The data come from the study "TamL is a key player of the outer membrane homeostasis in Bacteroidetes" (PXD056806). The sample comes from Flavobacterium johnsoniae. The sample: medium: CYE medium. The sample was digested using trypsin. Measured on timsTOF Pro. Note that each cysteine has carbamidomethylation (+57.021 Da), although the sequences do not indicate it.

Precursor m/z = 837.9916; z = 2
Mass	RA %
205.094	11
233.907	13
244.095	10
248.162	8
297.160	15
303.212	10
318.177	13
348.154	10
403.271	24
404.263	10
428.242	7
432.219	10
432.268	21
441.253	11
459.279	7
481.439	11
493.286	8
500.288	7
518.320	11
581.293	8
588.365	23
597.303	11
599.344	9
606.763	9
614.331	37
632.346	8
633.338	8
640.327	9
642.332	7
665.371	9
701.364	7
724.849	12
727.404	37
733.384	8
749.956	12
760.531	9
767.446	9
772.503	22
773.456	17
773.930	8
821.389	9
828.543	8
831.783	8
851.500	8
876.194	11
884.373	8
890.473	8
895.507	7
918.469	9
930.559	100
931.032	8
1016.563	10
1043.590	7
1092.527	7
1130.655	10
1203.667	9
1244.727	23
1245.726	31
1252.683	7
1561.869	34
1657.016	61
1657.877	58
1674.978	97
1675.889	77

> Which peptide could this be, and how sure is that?
IFGINSLTGAINIITK (confident, 99%)

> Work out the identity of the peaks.
y_2 248.162 | y_5 588.365 | y_7 772.503 | y_9 930.559 | y_12 1244.727 | y_15 1561.869 | b_3 318.177 | b_6 632.346 | b_6-18 614.331 | b_7-18 727.404 | p 1674.978 | y_12+i 1245.726